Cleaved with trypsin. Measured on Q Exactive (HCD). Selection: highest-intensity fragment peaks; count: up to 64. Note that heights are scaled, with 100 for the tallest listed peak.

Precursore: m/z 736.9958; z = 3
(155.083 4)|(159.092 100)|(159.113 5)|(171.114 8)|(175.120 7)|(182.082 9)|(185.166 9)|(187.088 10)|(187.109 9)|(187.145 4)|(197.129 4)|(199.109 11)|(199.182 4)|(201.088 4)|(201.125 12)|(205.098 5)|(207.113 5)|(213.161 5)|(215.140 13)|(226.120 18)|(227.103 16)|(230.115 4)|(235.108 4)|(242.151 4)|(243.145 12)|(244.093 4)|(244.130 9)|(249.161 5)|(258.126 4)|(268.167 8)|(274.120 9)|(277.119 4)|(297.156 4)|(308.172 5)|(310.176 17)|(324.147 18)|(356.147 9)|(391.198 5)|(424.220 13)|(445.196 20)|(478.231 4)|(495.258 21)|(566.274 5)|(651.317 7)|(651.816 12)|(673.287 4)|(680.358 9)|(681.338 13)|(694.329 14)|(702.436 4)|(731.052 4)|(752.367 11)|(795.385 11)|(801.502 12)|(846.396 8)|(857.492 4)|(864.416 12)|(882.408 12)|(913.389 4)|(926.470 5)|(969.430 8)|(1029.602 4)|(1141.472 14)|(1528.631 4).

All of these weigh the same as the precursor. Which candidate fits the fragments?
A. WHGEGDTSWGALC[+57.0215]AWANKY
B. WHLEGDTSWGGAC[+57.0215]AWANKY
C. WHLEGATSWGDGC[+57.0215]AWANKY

Candidate C: WHLEGATSWGDGC[+57.0215]AWANKY. Totals of matched b and y ions: 8 for A, 9 for B and 14 for C.

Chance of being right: 99%
Fragment assignments:
immonium W	159.092
y1	182.082
internal-GAT	230.115
internal-NK	243.145
internal-AW	258.126
internal-SW	274.120
y2	310.176
b2	324.147
y3	424.220
y4-17	478.231
y4	495.258
b4	566.274
y5	681.338
b6	694.329
y6	752.367
b7	795.385
b8	882.408
y8	969.430
y10	1141.472
b14	1528.631